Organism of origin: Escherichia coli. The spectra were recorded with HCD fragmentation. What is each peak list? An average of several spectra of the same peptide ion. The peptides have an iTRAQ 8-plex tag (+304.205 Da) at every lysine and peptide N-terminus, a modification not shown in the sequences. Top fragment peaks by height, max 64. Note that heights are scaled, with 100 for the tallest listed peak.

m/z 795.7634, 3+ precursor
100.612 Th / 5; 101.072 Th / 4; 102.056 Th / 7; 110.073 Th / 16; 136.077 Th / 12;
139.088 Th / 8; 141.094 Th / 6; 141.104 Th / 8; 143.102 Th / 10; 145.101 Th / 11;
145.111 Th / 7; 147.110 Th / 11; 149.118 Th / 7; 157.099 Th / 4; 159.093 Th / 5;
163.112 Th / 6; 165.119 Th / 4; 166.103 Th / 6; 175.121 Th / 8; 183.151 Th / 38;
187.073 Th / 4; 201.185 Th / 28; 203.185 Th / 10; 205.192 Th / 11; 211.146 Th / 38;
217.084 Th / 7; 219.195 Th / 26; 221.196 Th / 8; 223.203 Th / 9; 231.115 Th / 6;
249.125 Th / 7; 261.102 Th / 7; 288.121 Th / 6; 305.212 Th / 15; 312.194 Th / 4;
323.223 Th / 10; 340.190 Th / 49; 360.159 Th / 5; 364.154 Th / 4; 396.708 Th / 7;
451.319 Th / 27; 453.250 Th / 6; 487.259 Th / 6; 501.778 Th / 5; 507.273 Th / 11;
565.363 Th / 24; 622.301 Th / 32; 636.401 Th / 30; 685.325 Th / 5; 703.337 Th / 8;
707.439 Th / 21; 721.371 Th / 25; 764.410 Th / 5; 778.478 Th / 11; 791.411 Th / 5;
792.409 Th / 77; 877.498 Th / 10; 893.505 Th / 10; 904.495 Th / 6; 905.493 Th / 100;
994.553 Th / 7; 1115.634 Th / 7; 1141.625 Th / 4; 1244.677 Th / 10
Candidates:
  SDDVALPLEFTDAAANK - almost certain
Theoretical neutral mass: 2384.2685 Da
Cleavages seen: 14 of 16
Protein: Iron-sulfur cluster insertion protein ErpA (erpA, P0ACC3)
Protein positions: 2-18
Species: Escherichia coli
Residues whose order the peaks leave open: S1-D2, P7-L8
Assigned peaks:
100.612 Th / 5 <unknown>; 101.072 Th / 4 <unknown>; 102.056 Th / 7 <imm E>; 110.073 Th / 16 <unknown>; 136.077 Th / 12 <unknown>;
139.088 Th / 8 <unknown>; 141.094 Th / 6 <unknown>; 141.104 Th / 8 <unknown>; 143.102 Th / 10 <unknown>; 145.101 Th / 11 <unknown>;
145.111 Th / 7 <unknown>; 147.110 Th / 11 <unknown>; 149.118 Th / 7 <unknown>; 157.099 Th / 4 <unknown>; 159.093 Th / 5 <unknown>;
163.112 Th / 6 <unknown>; 165.119 Th / 4 <unknown>; 166.103 Th / 6 <unknown>; 175.121 Th / 8 <unknown>; 183.151 Th / 38 <internal LP-28>;
187.073 Th / 4 <internal DA>; 201.185 Th / 28 <unknown>; 203.185 Th / 10 <unknown>; 205.192 Th / 11 <unknown>; 211.146 Th / 38 <internal LP>;
217.084 Th / 7 <internal TD>; 219.195 Th / 26 <unknown>; 221.196 Th / 8 <unknown>; 223.203 Th / 9 <unknown>; 231.115 Th / 6 <internal FT-18>;
249.125 Th / 7 <internal FT>; 261.102 Th / 7 <unknown>; 288.121 Th / 6 <internal TDA>; 305.212 Th / 15 <whole tag>; 312.194 Th / 4 <unknown>;
323.223 Th / 10 <unknown>; 340.190 Th / 49 <internal PLE>; 360.159 Th / 5 <unknown>; 364.154 Th / 4 <internal FTD>; 396.708 Th / 7 <unknown>;
451.319 Th / 27 <y1>; 453.250 Th / 6 <unknown>; 487.259 Th / 6 <internal PLEF>; 501.778 Th / 5 <unknown>; 507.273 Th / 11 <b2>;
565.363 Th / 24 <y2>; 622.301 Th / 32 <b3>; 636.401 Th / 30 <y3>; 685.325 Th / 5 <unknown>; 703.337 Th / 8 <internal PLEFTD>;
707.439 Th / 21 <y4>; 721.371 Th / 25 <b4>; 764.410 Th / 5 <a5>; 778.478 Th / 11 <y5>; 791.411 Th / 5 <unknown>;
792.409 Th / 77 <b5>; 877.498 Th / 10 <a6>; 893.505 Th / 10 <y6>; 904.495 Th / 6 <unknown>; 905.493 Th / 100 <b6>;
994.553 Th / 7 <y7>; 1115.634 Th / 7 <b8>; 1141.625 Th / 4 <y8>; 1244.677 Th / 10 <b9>